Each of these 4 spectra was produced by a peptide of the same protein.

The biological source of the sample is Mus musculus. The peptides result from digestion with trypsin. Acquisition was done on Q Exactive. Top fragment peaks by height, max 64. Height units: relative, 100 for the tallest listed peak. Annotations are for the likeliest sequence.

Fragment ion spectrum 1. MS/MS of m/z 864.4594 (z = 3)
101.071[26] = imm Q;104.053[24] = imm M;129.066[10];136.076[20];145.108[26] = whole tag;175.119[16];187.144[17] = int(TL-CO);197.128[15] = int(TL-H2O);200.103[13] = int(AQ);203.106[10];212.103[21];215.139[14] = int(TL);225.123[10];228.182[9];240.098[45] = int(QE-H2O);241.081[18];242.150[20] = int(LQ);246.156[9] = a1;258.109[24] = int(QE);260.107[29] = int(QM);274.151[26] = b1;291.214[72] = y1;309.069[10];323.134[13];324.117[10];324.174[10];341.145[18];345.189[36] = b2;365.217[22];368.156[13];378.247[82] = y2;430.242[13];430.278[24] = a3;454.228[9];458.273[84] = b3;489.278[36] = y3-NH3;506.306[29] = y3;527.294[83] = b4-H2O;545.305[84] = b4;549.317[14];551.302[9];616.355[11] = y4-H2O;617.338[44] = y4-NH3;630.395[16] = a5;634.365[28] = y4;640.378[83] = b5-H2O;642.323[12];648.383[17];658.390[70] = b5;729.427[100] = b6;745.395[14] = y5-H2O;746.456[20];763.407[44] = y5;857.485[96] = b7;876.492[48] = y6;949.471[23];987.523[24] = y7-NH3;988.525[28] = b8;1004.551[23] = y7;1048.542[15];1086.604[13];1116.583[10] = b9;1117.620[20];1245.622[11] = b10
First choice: [iTRAQ4plex]-EALSLAQMQEQTLQLEQQSK[iTRAQ4plex]
Assignment confidence: 99%
Other contenders: none in contention

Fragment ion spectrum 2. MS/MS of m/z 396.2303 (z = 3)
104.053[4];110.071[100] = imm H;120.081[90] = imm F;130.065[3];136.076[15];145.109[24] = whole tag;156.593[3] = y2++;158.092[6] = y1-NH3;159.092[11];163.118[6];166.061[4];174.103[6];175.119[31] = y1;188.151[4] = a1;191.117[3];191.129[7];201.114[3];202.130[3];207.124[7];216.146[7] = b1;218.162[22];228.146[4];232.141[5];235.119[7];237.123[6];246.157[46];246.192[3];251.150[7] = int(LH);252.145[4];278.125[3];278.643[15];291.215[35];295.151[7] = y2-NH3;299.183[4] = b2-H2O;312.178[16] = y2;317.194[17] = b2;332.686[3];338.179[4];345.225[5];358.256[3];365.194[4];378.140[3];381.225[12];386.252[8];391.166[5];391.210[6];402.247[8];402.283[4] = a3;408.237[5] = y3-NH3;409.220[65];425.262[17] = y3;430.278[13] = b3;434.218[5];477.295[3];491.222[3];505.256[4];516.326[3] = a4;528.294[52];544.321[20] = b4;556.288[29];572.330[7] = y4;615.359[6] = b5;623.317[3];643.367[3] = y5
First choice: [iTRAQ4plex]-ATLNAFLHR
Assignment confidence: 99%
Other contenders: none in contention

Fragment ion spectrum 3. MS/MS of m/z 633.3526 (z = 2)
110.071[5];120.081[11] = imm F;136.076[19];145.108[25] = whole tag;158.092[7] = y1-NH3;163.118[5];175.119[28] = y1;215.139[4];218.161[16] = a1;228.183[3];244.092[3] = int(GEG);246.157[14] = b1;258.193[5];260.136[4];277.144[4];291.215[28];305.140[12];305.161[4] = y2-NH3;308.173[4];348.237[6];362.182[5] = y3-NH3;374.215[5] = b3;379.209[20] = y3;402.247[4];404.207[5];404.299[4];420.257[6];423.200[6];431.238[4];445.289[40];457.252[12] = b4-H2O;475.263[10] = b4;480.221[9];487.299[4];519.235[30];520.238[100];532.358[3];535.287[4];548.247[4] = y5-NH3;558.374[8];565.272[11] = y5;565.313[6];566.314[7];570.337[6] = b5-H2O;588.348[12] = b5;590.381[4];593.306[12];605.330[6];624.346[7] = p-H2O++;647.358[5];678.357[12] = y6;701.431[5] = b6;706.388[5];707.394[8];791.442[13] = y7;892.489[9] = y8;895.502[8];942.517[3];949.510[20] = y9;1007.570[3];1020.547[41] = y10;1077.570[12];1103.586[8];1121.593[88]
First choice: [iTRAQ4plex]-TAGTLLGEGFR
Assignment confidence: 99%
Other contenders: none in contention

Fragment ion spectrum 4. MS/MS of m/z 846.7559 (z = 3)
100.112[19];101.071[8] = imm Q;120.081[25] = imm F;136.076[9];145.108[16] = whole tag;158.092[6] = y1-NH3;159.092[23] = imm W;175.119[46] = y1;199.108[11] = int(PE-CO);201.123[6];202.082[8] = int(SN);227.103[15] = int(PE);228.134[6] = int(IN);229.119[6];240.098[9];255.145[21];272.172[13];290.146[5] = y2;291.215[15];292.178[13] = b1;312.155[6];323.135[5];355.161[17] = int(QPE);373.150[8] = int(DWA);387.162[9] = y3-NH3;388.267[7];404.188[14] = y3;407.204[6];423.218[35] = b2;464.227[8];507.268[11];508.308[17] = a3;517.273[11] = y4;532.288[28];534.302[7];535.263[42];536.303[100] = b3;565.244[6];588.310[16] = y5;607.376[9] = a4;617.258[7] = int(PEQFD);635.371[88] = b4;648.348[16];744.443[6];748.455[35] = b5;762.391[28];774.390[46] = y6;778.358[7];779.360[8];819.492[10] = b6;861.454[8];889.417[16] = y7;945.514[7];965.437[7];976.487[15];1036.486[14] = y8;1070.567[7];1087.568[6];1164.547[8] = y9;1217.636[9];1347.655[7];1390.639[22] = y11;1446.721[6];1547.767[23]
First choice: [iTRAQ4plex]-FMLVLASNQPEQFDWAINDR
Assignment confidence: 99%
Other contenders: none in contention

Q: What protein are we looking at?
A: ATPase family AAA domain-containing protein 3A (Atad3a, Q925I1).

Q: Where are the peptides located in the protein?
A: EALSLAQMQEQTLQLEQQSK (72-91), TAGTLLGEGFR (227-237), ATLNAFLHR (430-438), FMLVLASNQPEQFDWAINDR (446-465).

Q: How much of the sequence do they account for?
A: 60 of 591 amino acid residues (10%).